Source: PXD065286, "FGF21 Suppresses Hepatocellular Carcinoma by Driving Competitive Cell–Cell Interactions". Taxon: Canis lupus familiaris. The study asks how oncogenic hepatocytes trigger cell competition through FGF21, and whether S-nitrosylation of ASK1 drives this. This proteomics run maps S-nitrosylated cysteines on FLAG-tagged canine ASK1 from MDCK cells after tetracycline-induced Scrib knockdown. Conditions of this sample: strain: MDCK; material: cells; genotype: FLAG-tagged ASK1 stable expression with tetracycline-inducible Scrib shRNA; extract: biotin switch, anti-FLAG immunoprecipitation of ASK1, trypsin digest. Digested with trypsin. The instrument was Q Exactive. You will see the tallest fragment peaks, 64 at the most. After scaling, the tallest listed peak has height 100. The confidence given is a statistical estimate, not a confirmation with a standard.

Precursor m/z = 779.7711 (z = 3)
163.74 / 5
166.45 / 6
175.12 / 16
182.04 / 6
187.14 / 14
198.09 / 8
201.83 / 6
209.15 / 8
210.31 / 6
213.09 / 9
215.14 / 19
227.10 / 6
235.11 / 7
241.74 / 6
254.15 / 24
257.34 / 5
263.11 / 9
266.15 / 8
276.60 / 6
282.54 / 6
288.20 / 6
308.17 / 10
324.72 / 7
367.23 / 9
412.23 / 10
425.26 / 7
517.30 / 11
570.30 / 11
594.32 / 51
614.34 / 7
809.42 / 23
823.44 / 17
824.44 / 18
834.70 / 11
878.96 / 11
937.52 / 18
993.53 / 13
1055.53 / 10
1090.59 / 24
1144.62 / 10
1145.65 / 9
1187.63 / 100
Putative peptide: LTPGVIYVGHLPPALYETQIR, probability 0.90
Molecular formula: C110H173N27O29
Calculated mass: 2336.2893 Da
Precursor error: +0.9 ppm
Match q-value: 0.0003
Measured neutral mass: 2336.291 Da
Residues whose order the peaks leave open: L1-T2, P3-I6, Y7-L11, A14-L15, Y16-E17, T18-Q19
Explained peaks: 175.12 -> y1; 187.14 -> a2; 215.14 -> b2; 254.15 -> PGV internal; 266.15 -> PPA internal; 288.20 -> y2; 308.17 -> GHL internal; 367.23 -> PGVI internal; 517.30 -> y4; 594.32 -> y10 2+; 809.42 -> y6; 878.96 -> y15 2+; 993.53 -> y8; 1090.59 -> y9; 1187.63 -> y10